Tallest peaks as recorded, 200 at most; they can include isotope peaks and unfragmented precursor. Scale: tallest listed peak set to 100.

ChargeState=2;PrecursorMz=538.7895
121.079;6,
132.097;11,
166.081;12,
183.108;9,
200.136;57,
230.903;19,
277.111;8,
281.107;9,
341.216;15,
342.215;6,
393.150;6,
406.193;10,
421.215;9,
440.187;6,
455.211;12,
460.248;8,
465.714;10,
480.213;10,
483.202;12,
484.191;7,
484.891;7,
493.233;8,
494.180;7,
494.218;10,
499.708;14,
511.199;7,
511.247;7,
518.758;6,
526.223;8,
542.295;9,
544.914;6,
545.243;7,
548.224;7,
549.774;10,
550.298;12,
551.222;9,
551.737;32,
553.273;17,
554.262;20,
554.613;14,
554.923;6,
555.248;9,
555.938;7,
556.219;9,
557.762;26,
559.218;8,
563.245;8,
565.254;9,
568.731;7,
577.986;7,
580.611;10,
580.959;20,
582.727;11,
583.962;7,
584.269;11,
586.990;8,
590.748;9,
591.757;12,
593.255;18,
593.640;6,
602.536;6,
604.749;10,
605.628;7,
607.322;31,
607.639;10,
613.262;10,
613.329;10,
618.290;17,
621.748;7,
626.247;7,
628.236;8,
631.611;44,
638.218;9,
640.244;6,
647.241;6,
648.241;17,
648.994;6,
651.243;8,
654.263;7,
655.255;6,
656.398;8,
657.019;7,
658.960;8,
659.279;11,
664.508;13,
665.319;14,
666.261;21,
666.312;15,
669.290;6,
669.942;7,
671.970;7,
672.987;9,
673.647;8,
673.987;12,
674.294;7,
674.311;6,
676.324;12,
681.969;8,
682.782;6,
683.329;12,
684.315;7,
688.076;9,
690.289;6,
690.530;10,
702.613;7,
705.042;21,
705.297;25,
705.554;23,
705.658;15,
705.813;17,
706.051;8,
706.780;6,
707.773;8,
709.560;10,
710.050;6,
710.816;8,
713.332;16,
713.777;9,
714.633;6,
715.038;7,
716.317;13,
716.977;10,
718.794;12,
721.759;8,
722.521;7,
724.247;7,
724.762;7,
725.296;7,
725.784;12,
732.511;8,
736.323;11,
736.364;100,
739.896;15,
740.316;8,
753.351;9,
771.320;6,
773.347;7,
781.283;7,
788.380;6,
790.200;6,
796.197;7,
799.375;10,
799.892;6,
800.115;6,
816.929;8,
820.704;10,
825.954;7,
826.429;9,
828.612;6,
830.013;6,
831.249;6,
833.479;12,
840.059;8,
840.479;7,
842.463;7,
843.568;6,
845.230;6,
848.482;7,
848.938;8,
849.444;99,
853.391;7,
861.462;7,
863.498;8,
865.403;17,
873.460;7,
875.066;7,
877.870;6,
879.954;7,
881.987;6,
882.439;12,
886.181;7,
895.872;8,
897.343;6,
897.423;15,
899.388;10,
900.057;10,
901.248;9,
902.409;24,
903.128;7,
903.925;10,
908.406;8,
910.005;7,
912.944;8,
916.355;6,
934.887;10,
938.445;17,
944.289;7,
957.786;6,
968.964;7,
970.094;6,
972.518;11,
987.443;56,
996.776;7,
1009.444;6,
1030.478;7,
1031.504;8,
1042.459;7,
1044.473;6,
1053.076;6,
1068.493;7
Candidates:
1. NLIEFVEGR	99%
Explained intensity: 14%
Cleavages seen: 4 of 8
Protein: GTP cyclohydrolase MptA (mptA, A0A1N5UQE8)
Observed mass: 1075.564 Da
Fragment matches:
a2: 200.136
b3: 341.216
y4: 460.248
y5: 607.322
y6: 736.364
y7: 849.444

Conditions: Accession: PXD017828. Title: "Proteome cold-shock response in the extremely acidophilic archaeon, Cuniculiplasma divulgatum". The sample originates from Cuniculiplasma divulgatum. Conditions of this sample: strain: S5 (JCM 30642T); material: cells; medium: modified DSMZ medium 88. Proteins were cut into peptides with trypsin.